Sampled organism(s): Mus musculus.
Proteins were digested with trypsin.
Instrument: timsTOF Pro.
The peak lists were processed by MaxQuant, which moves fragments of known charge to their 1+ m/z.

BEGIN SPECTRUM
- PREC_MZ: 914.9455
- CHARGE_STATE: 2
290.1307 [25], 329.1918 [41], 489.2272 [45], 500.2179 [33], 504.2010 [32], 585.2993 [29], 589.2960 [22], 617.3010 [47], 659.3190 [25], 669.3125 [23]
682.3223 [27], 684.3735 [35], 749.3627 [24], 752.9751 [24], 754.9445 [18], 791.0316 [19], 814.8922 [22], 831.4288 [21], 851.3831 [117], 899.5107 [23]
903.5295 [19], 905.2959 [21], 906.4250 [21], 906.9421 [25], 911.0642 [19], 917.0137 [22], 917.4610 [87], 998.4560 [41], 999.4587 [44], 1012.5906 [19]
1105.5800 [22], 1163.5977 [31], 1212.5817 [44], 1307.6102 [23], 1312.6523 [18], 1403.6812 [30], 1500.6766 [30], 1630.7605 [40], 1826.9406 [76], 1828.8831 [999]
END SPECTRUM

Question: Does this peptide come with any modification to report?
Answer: Yes, specifically hydroxyisobutyrylation on K7 and carbamidomethylation on C12.

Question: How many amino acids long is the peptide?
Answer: The peptide has 15 residues.

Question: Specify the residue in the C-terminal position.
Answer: Arginine, i.e. R.

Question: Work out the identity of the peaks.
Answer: [(329.19, "y3 +PGR"), (489.23, "y4 +C(cam)"), (851.38, "y7 +SFQ"), (998.46, "y8 +F"), (749.36, "y12^2+"), (814.89, "y13^2+ +M"), (617.30, "b6"), (831.43, "b7 +K(hib)"), (1212.58, "b10 +FSF"), (1500.68, "b12 +QC(cam)"), (500.22, "b5-H2O"), (906.43, "precursor-NH3^2+"), (1828.88, "precursor"), (999.46, "y8 13C")]

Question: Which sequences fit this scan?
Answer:
#1 ISMADVK(hib)FSFQC(cam)PGR: 90%

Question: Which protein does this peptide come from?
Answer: Scaffold protein ILK (Ilk, O55222), residues 335 to 349.

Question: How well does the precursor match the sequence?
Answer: Since the calculated m/z is 914.9397, the error works out to +6.4 ppm.